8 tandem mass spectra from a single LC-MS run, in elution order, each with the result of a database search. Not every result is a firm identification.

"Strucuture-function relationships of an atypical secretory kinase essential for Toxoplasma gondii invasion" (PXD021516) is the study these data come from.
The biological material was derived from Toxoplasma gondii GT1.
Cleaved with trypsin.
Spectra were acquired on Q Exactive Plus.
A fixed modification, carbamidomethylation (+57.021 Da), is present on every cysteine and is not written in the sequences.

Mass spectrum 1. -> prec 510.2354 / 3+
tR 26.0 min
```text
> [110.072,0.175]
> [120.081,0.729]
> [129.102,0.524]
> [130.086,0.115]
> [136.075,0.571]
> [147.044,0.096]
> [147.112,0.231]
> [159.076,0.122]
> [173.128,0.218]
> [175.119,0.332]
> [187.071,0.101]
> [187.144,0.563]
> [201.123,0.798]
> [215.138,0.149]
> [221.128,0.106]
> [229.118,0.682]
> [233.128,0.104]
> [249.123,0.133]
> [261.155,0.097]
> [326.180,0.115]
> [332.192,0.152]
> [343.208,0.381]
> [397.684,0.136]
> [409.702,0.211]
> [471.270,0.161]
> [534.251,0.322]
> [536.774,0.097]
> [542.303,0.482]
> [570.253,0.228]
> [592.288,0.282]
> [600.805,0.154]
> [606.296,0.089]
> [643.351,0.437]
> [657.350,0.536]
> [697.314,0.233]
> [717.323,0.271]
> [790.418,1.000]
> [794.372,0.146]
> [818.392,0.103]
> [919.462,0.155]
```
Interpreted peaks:
imm. F 120.081
y1-18 129.102
y1-17 130.086
imm. Y 136.075
y1 147.112
y2 261.155
y3 332.192
y7^2+ 397.684
y5 534.251
b6-18 570.253
y6 697.314
b7-18 717.323
y7 794.372
Interpretation: ESGKADFPYSDANK
Confidence: 0.90
Bonds covered: 6 of 13
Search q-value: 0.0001
Source protein: Putative cytochrome c (TGGT1_219750, A0A125YIF4)
Taxon: Toxoplasma gondii

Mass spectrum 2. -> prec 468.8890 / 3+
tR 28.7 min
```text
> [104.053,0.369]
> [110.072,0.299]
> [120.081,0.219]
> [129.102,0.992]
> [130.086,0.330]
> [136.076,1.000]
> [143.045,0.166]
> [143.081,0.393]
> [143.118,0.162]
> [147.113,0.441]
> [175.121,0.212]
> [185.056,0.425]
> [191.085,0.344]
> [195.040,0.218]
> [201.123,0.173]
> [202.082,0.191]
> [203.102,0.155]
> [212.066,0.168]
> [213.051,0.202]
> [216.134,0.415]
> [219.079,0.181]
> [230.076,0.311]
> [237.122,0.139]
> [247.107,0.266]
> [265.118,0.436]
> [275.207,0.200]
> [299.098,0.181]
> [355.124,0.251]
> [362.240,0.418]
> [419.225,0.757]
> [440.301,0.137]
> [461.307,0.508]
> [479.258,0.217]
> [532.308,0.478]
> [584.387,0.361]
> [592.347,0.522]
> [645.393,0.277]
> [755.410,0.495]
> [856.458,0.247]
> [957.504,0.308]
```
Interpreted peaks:
imm. M 104.053
y1-18 129.102
y1-17 130.086
imm. Y 136.076
y1 147.113
internal SM-28 191.085
a2 202.082
internal TT 203.102
b2-18 212.066
b2-17 213.051
internal SK 216.134
internal SM 219.079
b2 230.076
internal TY-28 237.122
internal TY-18 247.107
internal TY 265.118
y2 275.207
b3-18 299.098
y3 362.240
y4 461.307
y8^2+ 479.258
y5 592.347
y6 755.410
y7 856.458
y8 957.504
Interpretation: DNSMTTYMVSKK
Confidence: 0.99
Bonds covered: 9 of 11
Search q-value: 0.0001
Source protein: Heat shock protein HSP90 (TGGT1_288380, A0A125YVB6)
Taxon: Toxoplasma gondii

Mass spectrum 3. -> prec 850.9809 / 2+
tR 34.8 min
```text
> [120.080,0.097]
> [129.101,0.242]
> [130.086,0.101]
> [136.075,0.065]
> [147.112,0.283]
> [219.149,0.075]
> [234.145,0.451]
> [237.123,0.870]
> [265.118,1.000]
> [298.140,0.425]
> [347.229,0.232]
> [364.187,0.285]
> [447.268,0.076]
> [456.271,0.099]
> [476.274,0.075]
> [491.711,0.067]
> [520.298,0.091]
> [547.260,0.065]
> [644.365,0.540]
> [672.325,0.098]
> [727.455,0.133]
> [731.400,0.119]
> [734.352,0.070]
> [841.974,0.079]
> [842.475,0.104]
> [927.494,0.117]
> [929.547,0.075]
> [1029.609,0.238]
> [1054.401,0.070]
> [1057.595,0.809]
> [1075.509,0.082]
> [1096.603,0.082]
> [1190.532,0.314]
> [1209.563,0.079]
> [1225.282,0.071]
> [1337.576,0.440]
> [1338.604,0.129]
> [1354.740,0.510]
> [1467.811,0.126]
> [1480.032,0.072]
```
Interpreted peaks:
y1-18 129.101
y1-17 130.086
y1 147.112
y2 234.145
internal PAE 298.140
y3 347.229
b9-18^2+ 456.271
y4 476.274
b10-18^2+ 520.298
y6 644.365
b7 727.455
precursor-18^2+ 841.974
precursor-17^2+ 842.475
b9 929.547
a10 1029.609
b10 1057.595
b13 1354.740
b14 1467.811
Interpretation: RVALSSLTTQPAEISK
Confidence: 0.90
Bonds covered: 7 of 15
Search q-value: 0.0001
Source protein: Uncharacterized protein (TGGT1_221470, S7UKF9)
Taxon: Toxoplasma gondii

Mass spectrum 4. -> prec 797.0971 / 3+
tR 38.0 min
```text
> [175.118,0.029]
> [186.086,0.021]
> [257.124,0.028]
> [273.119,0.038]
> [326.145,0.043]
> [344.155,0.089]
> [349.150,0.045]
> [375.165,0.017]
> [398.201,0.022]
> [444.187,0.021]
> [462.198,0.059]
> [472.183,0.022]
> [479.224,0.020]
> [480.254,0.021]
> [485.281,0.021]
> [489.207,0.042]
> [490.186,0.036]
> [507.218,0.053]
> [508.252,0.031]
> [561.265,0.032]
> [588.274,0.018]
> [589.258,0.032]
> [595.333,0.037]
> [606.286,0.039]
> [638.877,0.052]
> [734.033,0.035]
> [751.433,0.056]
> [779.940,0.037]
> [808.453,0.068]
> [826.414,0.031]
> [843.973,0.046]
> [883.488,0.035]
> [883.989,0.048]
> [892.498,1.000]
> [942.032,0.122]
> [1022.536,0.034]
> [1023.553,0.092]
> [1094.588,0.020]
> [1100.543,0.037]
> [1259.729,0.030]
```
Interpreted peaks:
y1 175.118
internal AN 186.086
internal ANA 257.124
b3 273.119
b4-18 326.145
b4 344.155
internal NAY 349.150
a5 479.224
y5 485.281
b5-18 489.207
b5 507.218
b6-18 588.274
b6-17 589.258
b6 606.286
y13^2+ 638.877
y16^2+ 751.433
y17^2+ 779.940
y18^2+ 808.453
y19^2+ 843.973
y20-18^2+ 883.488
y20-17^2+ 883.989
y20^2+ 892.498
y21^2+ 942.032
y13-17 1259.729
Interpretation: SANAYVPAGGPGAPAGSPLLRPAAAR
Confidence: 0.90
Bonds covered: 11 of 25
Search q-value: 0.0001
Source protein: Protein transport protein SEC23 (TGGT1_291680, S7VXH0)
Taxon: Toxoplasma gondii

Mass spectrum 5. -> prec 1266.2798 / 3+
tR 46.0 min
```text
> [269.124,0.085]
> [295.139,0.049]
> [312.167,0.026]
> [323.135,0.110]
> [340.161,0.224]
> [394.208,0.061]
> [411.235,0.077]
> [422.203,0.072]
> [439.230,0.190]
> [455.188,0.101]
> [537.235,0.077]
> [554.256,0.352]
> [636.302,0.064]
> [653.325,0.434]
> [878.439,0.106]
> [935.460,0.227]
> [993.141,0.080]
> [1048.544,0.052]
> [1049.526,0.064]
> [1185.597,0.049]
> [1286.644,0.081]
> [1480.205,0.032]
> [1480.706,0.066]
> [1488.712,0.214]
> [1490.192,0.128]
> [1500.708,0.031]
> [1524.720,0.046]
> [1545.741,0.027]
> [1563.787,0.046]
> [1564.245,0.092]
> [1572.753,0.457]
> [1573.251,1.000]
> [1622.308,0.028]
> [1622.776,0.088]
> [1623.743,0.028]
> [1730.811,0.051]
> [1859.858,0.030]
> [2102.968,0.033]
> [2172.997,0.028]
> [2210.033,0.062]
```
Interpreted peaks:
internal PNG 269.124
internal PNGA 340.161
internal PAPGA 394.208
internal PNGAV 439.230
b6-17 537.235
b6 554.256
b7-17 636.302
b7 653.325
y9 878.439
y10 935.460
y11 1048.544
y12 1185.597
y13 1286.644
y29-17^2+ 1480.205
y29-17^2+ 13C 1480.706
y29^2+ 1488.712
y15 1545.741
y31-17^2+ 1564.245
y31^2+ 1572.753
y31^2+ 13C 1573.251
y32^2+ 1622.308
y17 1730.811
y18 1859.858
y21 2172.997
Interpretation: VDPNGAVPAPGATTFTQAELENACVTHIGPGGSGNYVK
Confidence: 0.90
Bonds covered: 12 of 37
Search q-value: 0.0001
Source protein: 6-phosphogluconate dehydrogenase, decarboxylating (TGGT1_307850, A0A125YFW0)
Taxon: Toxoplasma gondii

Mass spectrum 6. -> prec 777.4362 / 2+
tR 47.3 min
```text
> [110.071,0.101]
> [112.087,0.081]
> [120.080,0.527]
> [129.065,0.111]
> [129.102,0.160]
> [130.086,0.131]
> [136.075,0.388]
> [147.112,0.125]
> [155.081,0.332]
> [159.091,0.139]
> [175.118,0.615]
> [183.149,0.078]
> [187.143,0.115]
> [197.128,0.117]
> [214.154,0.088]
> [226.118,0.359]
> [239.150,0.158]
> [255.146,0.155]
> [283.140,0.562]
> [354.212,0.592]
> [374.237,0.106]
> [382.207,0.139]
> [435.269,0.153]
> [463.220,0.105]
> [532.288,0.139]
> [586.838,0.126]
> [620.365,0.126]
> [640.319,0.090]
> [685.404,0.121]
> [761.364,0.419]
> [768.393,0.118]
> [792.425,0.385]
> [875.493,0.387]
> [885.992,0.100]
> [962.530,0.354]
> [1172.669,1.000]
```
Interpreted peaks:
imm. F 120.080
a2 129.102
y1-17 130.086
y1 147.112
internal PGA 226.118
internal GPGA 283.140
a5 354.212
y3 374.237
b5 382.207
y11^2+ 586.838
y5 620.365
y8 875.493
y9 962.530
y11 1172.669
Interpretation: VGPGAPLSPSAFVNLK
Confidence: 0.90
Bonds covered: 6 of 15
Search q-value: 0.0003
Source protein: Putative GCN1 (TGGT1_231480, S7WJ42)
Taxon: Toxoplasma gondii

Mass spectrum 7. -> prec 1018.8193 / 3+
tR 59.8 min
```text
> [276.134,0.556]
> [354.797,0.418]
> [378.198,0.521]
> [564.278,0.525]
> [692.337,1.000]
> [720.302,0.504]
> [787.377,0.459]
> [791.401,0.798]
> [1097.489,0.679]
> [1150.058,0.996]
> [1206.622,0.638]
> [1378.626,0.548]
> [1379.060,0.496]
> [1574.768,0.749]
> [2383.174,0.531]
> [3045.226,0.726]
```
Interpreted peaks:
internal FQ 276.134
y4 378.198
y5 564.278
y7 692.337
y16^2+ 787.377
y8 791.401
b9 1097.489
y23^2+ 1150.058
Interpretation: TYTDFQPPFPSLSPVGDDADLVGAWSGSK
Confidence: 0.90
Bonds covered: 7 of 28
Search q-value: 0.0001
Source protein: Uncharacterized protein (TGGT1_217680, S7V1J5)
Taxon: Toxoplasma gondii

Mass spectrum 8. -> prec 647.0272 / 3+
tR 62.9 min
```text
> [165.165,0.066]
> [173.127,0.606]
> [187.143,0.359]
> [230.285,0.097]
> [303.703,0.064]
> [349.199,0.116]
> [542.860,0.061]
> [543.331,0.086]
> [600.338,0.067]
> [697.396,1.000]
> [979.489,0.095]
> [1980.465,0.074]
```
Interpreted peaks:
y7^2+ 349.199
y5 543.331
y6 600.338
b8 697.396
Interpretation: ADAVLGLGDFLGIPGPLSAR
Confidence: 0.60
Other candidates: other, 0.40